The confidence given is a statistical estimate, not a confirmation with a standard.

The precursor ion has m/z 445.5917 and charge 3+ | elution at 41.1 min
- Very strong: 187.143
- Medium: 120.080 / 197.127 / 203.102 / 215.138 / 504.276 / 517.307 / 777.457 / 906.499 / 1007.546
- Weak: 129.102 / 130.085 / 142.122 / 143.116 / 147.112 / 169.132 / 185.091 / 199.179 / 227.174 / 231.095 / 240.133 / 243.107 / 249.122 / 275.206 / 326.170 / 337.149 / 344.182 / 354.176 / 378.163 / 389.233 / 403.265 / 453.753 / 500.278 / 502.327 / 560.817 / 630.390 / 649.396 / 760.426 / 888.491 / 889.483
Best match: TLITEFLNQKK 99%
Mods: none | Calculated monoisotopic mass: 1333.7606 Da | Precursor error: -5.4 ppm | Bond coverage: 9 of 10 | Residues whose order the peaks leave open: T1-L2
Assigned peaks: 147.112 y1, 275.206 y2, 403.265 y3, 517.307 y4, 630.390 y5, 777.457 y6, 389.233 y6²⁺, 906.499 y7, 453.753 y7²⁺, 1007.546 y8, 504.276 y8²⁺, 560.817 y9²⁺, 215.138 b2, 129.102 y1-H2O, 130.085 y1-NH3, 500.278 y4-NH3, 760.426 y6-NH3, 888.491 y7-H2O, 197.127 b2-H2O, 187.143 a2, 199.179 int LI-CO, 203.102 int TE-CO, 227.174 int LI, 231.095 int TE, 243.107 int NQ, 326.170 int ITE-H2O, 344.182 int ITE, 378.163 int TEF, 120.080 imm(F)

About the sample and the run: Proteolysis: trypsin. Run on Orbitrap Exploris 480, fragmented with HCD.